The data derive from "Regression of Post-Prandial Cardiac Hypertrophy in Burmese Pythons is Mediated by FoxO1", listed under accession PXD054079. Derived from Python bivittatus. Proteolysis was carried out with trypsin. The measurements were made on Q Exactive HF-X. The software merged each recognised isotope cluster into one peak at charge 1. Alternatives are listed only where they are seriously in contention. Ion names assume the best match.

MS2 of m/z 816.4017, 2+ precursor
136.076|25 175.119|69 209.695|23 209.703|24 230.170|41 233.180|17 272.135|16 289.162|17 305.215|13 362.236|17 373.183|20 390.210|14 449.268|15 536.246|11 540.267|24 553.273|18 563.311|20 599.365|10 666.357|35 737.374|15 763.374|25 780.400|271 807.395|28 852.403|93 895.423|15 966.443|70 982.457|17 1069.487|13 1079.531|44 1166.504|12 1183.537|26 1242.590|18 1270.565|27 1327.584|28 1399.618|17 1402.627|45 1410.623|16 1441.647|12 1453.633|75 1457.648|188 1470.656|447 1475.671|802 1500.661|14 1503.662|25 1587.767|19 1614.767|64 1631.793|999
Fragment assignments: 175.119 (y1 +R); 289.162 (y2 +N); 390.210 (y3 +T); 553.273 (y4 +Y); 666.357 (y5 +L); 780.400 (y6 +N); 895.423 (y7 +N[+0.9840]); 982.457 (y8 +S); 1069.487 (y9 +S); 1183.537 (y10 +N); 1270.565 (y11 +S); 362.236 (b1 +[+304.2071]-G); 449.268 (b2 +S); 563.311 (b3 +N); 737.374 (b5 +SS); 852.403 (b6 +N[+0.9840]); 966.443 (b7 +N); 1079.531 (b8 +L); 1242.590 (b9 +Y); 272.135 (y2-NH3); 373.183 (y3-NH3); 536.246 (y4-NH3); 763.374 (y6-NH3); 1166.504 (y10-NH3); 807.395 (precursor-H2O++); 1631.793 (precursor); 136.076 (imm(Y)); 305.215 (tag ion)
Likeliest peptide: [+304.2071]-GSNSSN[+0.9840]NLYTNR
Est. probability: 99%
Modified residues: a TMTpro tag on the N-terminus and deamidation on N6
Precursor error: +1.0 ppm
Share of listed intensity explained: 51%
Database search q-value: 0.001
Protein match: Spermatogenesis-associated protein 20 (SPATA20, A0A9F2KVE3)
Position in protein: 49-60
Protein's organism: Python bivittatus
Measured neutral mass: 1630.789 Da